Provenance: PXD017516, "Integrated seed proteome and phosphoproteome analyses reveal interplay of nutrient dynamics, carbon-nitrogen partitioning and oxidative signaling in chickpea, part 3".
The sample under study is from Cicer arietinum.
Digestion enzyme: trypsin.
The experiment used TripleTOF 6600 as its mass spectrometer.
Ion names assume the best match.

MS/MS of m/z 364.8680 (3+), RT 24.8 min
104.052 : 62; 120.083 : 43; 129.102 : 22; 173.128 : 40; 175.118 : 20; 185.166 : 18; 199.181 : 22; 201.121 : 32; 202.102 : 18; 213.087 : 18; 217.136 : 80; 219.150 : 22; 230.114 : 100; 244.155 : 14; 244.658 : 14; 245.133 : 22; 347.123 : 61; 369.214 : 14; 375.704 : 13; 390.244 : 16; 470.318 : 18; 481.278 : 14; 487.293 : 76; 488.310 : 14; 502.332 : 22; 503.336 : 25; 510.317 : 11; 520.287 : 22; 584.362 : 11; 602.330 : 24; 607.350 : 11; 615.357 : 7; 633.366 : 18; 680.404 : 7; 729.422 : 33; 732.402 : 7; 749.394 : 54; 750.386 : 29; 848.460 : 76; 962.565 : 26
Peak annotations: {"175.118": "y1", "390.244": "y3", "487.293": "y4", "244.155": "y4 2+", "602.330": "y5", "749.394": "y6", "848.460": "y7", "481.278": "y8 2+", "245.133": "b2", "217.136": "a2", "213.087": "internal DP", "104.052": "M immonium", "120.083": "F immonium"}
Sequence: MLVFDPSKR
How sure: 0.99
Also possible: none
Calculated monoisotopic mass: 1091.5798 Da
Intensity explained: 45%
Bonds covered: 7 of 8
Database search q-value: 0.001
Precursor neutral mass: 1091.582 Da